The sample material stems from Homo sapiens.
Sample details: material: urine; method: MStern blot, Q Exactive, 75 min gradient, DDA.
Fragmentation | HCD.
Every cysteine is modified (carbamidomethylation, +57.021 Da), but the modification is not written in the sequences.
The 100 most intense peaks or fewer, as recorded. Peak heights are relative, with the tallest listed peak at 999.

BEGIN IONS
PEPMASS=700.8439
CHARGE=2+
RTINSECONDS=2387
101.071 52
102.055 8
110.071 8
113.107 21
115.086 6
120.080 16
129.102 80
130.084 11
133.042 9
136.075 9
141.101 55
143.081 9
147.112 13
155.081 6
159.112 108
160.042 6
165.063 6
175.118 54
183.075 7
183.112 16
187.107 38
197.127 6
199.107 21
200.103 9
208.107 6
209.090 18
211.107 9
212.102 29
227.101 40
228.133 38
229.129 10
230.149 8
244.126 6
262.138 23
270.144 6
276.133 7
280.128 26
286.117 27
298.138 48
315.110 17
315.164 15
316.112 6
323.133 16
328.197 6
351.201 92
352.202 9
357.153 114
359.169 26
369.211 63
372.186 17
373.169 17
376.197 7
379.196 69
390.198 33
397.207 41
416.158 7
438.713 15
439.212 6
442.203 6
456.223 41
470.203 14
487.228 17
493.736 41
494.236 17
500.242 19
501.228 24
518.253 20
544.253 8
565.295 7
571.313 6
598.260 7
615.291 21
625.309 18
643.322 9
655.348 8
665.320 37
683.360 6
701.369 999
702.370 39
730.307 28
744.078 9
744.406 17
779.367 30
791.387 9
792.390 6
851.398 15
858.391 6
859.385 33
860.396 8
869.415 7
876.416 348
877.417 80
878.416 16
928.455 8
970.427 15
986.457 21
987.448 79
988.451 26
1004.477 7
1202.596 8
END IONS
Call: [-17.0265]-QVSVQPNFQQDK
Match probability: 0.99
Molecular formula: C61H93N17O21 | Monoisotopic mass: 1399.6732 Da | Mass error: +0.0 ppm | Intensity explained: 47% | Bonds covered: 10 of 11 | Source protein: Prostaglandin-H2 D-isomerase (PTGDS, P41222) | Taxon: Homo sapiens | Neutral mass: 1399.673 Da
Ions assigned: 147.11 [y1+]; 262.14 [y2+]; 390.20 [y3+]; 518.25 [y4+]; 665.32 [y5+]; 779.37 [y6+]; 876.42 [y7+]; 438.71 [y7++]; 1004.48 [y8+]; 211.11 [b2+]; 298.14 [b3+]; 397.21 [b4+]; 129.10 [y1-H2O+]; 130.08 [y1-NH3+]; 244.13 [y2-H2O+]; 372.19 [y3-H2O+]; 373.17 [y3-NH3+]; 500.24 [y4-H2O+]; 501.23 [y4-NH3+]; 859.39 [y7-NH3+]; 986.46 [y8-H2O+]; 987.45 [y8-NH3+]; 493.74 [y8-H2O++]; 280.13 [b3-H2O+]; 379.20 [b4-H2O+]; 183.11 [a2+]; 270.14 [a3+]; 369.21 [a4+]; 159.11 [VS-CO internal]; 187.11 [VS internal]; 212.10 [PN internal]; 228.13 [VQ internal]; 276.13 [FQ internal]; 315.16 [SVQ internal]; 359.17 [PNF internal]; 487.23 [QPNF internal]; 730.31 [PNFQQD internal]; 101.07 [Q immonium]; 120.08 [F immonium]; 439.21 [y7++ M+1]; 494.24 [y8-H2O++ M+1]; 877.42 [y7+ M+1]; 878.42 [y7+ M+2]; 988.45 [y8-NH3+ M+1]